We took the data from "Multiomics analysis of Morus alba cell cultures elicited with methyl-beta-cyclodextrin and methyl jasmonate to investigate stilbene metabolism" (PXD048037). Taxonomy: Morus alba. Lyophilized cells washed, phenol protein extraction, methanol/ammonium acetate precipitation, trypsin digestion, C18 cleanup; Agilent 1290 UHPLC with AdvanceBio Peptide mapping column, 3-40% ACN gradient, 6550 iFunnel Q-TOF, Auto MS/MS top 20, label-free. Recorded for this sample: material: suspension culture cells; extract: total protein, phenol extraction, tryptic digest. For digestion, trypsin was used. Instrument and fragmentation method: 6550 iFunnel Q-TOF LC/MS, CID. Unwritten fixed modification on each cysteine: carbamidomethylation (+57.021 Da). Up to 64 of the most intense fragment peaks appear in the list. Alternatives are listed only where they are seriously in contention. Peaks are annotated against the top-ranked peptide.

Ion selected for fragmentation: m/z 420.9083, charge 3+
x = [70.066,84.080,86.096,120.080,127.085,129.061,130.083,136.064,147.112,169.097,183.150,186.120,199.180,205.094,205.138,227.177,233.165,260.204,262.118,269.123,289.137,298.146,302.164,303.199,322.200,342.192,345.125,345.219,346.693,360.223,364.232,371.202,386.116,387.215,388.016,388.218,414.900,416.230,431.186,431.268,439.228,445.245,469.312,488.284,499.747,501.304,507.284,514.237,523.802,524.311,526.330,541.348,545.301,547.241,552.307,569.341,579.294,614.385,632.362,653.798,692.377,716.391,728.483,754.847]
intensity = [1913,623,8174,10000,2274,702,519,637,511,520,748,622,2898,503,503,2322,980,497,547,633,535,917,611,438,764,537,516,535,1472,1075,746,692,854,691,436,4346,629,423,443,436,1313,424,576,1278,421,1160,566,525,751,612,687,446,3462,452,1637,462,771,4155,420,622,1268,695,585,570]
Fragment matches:
m/z 120.080: imm(F)
m/z 86.096: imm(L/I)
m/z 545.301: y7
m/z 552.307: b6-NH3
m/z 346.693: y8++
m/z 439.228: b5-NH3
m/z 488.284: y6
m/z 692.377: y8
m/z 360.223: y4
m/z 387.215: b8++
m/z 269.123: b3-NH3
m/z 414.900: precursor-H2O+++
m/z 84.080: imm(K-NH3)
m/z 262.118: internal FGG
m/z 147.112: y1
m/z 569.341: b6
m/z 541.348: a6
m/z 303.199: y3
m/z 431.268: y5
Plausible peptides:
1. GGK(carb)IGLFGGAGVGK (confidence 70%)
2. (carb)-GGKIGLFGGAGVGK (confidence 15%)
The fragments leave the site open.
Neutral mass: 1259.703 Da